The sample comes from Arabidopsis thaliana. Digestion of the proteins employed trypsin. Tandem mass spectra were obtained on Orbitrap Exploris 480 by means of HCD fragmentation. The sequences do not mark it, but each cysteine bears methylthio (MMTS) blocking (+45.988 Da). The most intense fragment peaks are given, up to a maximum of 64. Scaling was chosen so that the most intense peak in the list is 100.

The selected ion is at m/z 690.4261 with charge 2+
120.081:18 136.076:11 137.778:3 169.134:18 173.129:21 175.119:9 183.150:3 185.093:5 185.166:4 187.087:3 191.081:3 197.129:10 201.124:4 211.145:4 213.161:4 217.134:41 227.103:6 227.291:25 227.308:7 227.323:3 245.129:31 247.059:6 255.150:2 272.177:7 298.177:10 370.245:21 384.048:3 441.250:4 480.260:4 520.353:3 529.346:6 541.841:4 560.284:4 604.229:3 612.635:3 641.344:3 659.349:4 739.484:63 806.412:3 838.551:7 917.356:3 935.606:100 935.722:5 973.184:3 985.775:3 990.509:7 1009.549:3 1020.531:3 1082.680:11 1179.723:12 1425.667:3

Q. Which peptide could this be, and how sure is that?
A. SLPFPVPLLAVAR
Posterior probability: 0.99

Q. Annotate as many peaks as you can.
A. 120.081 -> F immonium; 169.134 -> int(PV-CO); 173.129 -> a2; 175.119 -> y1; 183.150 -> int(LP-CO); 197.129 -> int(PV); 201.124 -> b2; 211.145 -> int(LP); 217.134 -> int(PF-CO); 245.129 -> int(PF); 298.177 -> b3; 370.245 -> y7++; 441.250 -> int(PFPV); 520.353 -> int(PVPLL); 529.346 -> y5; 541.841 -> y10++; 739.484 -> y7; 838.551 -> y8; 935.606 -> y9; 1082.680 -> y10; 1179.723 -> y11